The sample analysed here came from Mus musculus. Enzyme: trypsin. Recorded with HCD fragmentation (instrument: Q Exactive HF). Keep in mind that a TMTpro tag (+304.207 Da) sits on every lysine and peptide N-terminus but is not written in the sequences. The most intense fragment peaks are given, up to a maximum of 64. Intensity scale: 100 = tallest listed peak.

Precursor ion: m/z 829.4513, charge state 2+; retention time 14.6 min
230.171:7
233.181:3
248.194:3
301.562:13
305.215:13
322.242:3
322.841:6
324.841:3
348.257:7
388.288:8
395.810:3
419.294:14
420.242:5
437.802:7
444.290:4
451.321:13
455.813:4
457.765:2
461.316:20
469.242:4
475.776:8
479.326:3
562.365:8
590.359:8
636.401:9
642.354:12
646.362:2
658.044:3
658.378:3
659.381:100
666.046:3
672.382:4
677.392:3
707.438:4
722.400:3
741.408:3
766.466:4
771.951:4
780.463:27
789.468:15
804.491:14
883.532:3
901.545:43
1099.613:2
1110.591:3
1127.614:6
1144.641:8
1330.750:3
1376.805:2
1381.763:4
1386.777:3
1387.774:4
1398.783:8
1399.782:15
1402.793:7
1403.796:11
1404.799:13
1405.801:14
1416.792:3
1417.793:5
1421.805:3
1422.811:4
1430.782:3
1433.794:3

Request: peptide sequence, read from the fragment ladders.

The precursor has m/z 829.4513 and charge 2+, which gives a neutral mass of 1656.888 Da.

y ions, from the C-terminus, starting at water plus a proton (19.018):
y1 451.321: +432.303 = K(+304.21)
y3 636.401: +185.080 = possibly A + N, or G + Q (order not shown)
y4 707.438: +71.037 = A
y5 804.491: +97.053 = P
y6 901.545: +97.054 = P
What remains between the final y ion and the whole peptide (MH+)? 756.35 = a stretch that the mass alone does not identify

Start at 1.007 (a proton) and follow the b series from the N-terminus:
b1 461.316: +460.309 = R with the terminal +304.21
b2 590.359: +129.043 = E

Joining the ladders at b 590.359 and y 901.545: 167.00 = S(+79.97)

Partial sequence: RES[Phospho]PPA(185.080 Da)K.

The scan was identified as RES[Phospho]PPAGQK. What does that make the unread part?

GQ weighs 185.080, for the gap of 185.080.
The whole peptide comes to 1656.885 Da, against 1656.888 measured.

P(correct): 99%
What each peak is: y1 (451.321), y3 (636.401), y4 (707.438), y5 (804.491), y6 (901.545), b1 (461.316), b2 (590.359), y8-98 (1099.613), b3-98 (659.381), a2 (562.365), parent-98^2 (780.463), cleaved tag (305.215)